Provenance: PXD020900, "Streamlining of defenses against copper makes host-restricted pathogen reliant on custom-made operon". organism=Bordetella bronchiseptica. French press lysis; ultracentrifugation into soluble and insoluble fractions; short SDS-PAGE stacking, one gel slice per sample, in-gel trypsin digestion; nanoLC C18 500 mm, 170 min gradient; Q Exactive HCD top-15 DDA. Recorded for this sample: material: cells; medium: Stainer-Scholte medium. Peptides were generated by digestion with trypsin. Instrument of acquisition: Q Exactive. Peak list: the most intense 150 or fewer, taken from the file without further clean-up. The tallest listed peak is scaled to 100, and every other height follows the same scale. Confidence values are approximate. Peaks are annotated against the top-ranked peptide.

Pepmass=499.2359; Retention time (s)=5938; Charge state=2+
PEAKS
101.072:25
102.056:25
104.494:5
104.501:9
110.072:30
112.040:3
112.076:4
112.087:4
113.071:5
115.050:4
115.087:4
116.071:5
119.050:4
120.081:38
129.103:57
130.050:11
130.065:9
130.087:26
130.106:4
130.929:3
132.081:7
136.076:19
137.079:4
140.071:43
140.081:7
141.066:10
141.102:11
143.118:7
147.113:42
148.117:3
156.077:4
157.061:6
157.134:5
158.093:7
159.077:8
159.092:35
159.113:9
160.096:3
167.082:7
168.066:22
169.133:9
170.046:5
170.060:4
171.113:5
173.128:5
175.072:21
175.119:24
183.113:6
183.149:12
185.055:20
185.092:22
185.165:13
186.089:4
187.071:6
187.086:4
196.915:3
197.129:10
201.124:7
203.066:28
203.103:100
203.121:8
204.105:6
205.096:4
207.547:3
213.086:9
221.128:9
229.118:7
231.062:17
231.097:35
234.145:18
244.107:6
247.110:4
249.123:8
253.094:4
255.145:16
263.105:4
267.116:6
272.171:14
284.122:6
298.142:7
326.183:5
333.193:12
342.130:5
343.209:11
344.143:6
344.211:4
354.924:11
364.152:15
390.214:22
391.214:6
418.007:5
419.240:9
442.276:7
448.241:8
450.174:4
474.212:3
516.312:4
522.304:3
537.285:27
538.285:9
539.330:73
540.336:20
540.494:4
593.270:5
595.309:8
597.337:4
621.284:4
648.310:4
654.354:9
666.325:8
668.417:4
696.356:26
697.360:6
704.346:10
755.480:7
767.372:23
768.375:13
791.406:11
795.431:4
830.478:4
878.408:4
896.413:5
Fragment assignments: 147.113 y1, 333.193 y2, 390.214 y3, 537.285 y4, 666.325 y5, 767.372 y6, 896.413 y7, 231.097 b2, 129.103 y1-H2O, 130.087 y1-NH3, 648.310 y5-H2O, 878.408 y7-H2O, 213.086 b2-H2O, 203.103 a2, 102.056 imm E, 120.081 imm F, 159.092 imm W, 148.117 y1 M+1, 160.096 imm W M+1, 204.105 a2 M+1, 391.214 y3 M+1, 538.285 y4 M+1, 768.375 y6 M+1
Top candidate: TETEFGWK (99%)
Explained intensity: 35%; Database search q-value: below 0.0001; Taxon: Bordetella bronchiseptica; Order taken from the database: none